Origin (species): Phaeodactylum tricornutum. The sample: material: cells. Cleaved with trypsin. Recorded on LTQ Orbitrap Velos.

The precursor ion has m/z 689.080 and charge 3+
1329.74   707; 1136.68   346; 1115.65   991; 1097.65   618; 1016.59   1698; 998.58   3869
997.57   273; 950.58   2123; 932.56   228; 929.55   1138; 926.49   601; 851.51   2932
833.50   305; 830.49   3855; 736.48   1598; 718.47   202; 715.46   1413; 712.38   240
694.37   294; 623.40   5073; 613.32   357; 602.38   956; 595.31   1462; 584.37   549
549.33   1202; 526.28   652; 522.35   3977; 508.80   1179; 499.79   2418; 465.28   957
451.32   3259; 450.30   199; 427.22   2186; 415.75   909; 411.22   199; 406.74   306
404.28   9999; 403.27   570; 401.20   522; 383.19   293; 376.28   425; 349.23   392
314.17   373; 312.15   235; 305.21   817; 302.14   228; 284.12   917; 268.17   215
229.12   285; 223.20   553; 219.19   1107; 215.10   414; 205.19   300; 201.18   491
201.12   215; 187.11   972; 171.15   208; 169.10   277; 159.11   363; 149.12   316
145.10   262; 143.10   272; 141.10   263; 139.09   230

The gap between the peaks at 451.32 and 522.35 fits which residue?
The step is 71.03; alanine (A) has residue mass 71.04 and matches it.

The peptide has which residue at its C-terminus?
Lysine [K].

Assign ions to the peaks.
y_1 451.32 | y_2 522.35 | y_3 623.40 | y_4 736.48 | y_5 851.51 | y_6 950.58 | y_8 1136.68 | b_1 404.28 | b_3 602.38 | b_4 715.46 | b_5 830.49 | b_6 929.55 | b_7 1016.59 | b_8 1115.65 | b_10 1329.74 | y_4-H2O 718.47 | y_5-H2O 833.50 | y_6-H2O 932.56 | b_3-H2O 584.37 | b_7-H2O 998.58 | b_8-H2O 1097.65 | a_1 376.28 | internal-VS-CO 159.11 | internal-VS-H2O 169.10 | internal-VS 187.11 | internal-ID-CO 201.12 | internal-DV 215.10 | internal-ID 229.12 | internal-DVS-H2O 284.12 | internal-DVS 302.14 | internal-VVD 314.17 | internal-PTID 427.22 | internal-PTIDV 526.28 | internal-PTIDVS 613.32 | whole tag 305.21

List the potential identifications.
  [iTRAQ8plex]-VPTIDVSVVDLTAK[iTRAQ8plex]: 0.99